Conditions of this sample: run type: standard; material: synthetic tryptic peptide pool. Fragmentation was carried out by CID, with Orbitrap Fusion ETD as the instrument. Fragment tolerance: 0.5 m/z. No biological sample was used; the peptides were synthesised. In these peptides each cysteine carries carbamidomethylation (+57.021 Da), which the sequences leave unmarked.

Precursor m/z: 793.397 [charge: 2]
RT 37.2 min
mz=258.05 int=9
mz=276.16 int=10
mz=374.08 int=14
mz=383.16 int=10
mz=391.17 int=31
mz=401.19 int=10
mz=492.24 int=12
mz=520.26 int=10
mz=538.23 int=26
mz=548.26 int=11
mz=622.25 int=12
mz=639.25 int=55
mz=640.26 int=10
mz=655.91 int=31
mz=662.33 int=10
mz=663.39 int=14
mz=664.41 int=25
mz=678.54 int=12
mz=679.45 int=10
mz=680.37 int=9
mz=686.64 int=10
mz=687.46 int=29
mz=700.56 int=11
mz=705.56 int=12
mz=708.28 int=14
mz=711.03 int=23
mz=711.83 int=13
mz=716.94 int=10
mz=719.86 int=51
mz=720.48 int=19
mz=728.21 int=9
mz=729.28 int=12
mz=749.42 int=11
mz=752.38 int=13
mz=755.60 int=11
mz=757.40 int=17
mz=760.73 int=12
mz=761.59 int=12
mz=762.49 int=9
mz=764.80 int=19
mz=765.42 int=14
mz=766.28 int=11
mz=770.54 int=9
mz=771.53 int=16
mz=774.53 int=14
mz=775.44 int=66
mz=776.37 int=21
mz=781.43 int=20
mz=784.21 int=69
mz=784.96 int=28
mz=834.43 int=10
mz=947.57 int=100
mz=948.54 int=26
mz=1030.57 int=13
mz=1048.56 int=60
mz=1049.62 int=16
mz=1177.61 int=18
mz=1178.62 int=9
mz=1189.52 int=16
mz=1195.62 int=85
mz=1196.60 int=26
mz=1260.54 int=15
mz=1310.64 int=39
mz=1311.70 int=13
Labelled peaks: 276.16 y2, 391.17 y3, 538.23 y4, 639.25 y5, 752.38 y6, 1189.52 y10, 1260.54 y11, 834.43 b8, 947.57 b9, 1048.56 b10, 1195.62 b11, 1310.64 b12, 655.91 b12^2, 719.86 b13^2, 258.05 y2-18, 374.08 y3-17, 622.25 y5-17, 1030.57 b10-18, 1177.61 b11-18, 687.46 y12^2 or b7-18, 784.21 parent-18^2, 640.26 y5 M+1, 948.54 b9 M+1, 1049.62 b10 M+1, 1196.60 b11 M+1, 1311.70 b12 M+1
Best hit: IVIAGNHELTFDQE
Confidence: very strong, 99%
Chemical formula: C70H108N18O24
Monoisotopic mass: 1584.7784 Da
Stretches of unproven order: I1-I3, G5-E8